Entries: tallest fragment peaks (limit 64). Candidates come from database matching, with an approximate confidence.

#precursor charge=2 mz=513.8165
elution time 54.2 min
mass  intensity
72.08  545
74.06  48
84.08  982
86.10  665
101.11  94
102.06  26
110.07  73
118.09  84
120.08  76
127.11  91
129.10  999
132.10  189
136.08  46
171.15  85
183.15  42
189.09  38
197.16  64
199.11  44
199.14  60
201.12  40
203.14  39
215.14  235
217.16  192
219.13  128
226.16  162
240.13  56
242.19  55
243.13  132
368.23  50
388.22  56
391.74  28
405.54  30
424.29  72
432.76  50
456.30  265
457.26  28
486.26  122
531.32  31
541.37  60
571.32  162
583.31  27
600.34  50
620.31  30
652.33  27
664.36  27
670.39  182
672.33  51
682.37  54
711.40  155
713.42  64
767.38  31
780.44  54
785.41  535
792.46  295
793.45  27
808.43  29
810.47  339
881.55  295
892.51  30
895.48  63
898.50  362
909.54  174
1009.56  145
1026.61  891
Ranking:
* KEDLPKVVV (99%)
Modifications: none; Elemental formula: C47H83N11O14; Calculated mass: 1025.6121 Da; Precursor error: +6.2 ppm; Matched intensity: 42%; Backbone bonds with an ion: 5 of 8; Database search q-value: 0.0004; Protein: DNA-directed RNA polymerase III subunit RPC1 (POLR3A, O14802); Position in protein: 1193-1201; Taxon: Homo sapiens; Neutral mass: 1025.618 Da; Stretches of unproven order: K1-L4
Labelled peaks:
72.08,V immonium
84.08,K-17 immonium
86.10,L/I immonium
101.11,a(1)
102.06,E immonium
118.09,y(1)
199.14,y(2)-18
217.16,y(2)
240.13,b(2)-18
424.29,internal-PKVV
486.26,b(4)
541.37,y(5)
583.31,b(5)
711.40,b(6)
792.46,b(7)-18
793.45,b(7)-17
810.47,b(7)
881.55,a(8)
892.51,b(8)-17
909.54,b(8)

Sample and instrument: Material from Homo sapiens was analysed. Sample details: extract: MHC class I immunoprecipitated peptides. The peptides under study were measured in the absence of a protease digestion step. For these measurements the instrument was orbitrap.